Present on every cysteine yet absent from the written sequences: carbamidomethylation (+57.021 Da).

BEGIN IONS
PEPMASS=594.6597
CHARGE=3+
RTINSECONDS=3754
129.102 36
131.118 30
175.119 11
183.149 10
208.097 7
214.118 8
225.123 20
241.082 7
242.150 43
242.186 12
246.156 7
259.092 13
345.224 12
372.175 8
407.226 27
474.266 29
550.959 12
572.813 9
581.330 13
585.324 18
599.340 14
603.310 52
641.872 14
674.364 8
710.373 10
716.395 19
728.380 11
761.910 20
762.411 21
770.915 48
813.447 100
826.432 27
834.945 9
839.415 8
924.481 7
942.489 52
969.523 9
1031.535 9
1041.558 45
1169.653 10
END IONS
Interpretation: LQEELKVEPLEEVAR
Confidence: firm
Also possible: none
Precursor mass error: +0.1 ppm
Intensity explained: 80%
Protein match: Zinc finger protein 646 (ZNF646, O15015)
Residues: 1152-1166
Observed mass: 1780.957 Da
Ion assignments: 175.119 y1; 225.123 b2-NH3; 241.082 int(EE-H2O); 242.150 b2; 242.186 int(LK); 246.156 y2; 259.092 int(EE); 345.224 y3; 372.175 int(EEL); 407.226 y7 2+; 474.266 y4; 581.330 b10-H2O 2+; 585.324 y10 2+; 603.310 y5; 641.872 y11 2+; 710.373 b12-H2O 2+; 716.395 y6; 761.910 y13-H2O 2+; 762.411 y13-H2O 2+ M+1; 770.915 y13 2+; 813.447 y7; 826.432 y14-NH3 2+; 834.945 y14 2+; 924.481 y8-H2O; 942.489 y8; 969.523 b8; 1041.558 y9; 1169.653 y10

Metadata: Source species: Homo sapiens. The peptides result from digestion with trypsin. Tandem mass spectra were obtained by HCD.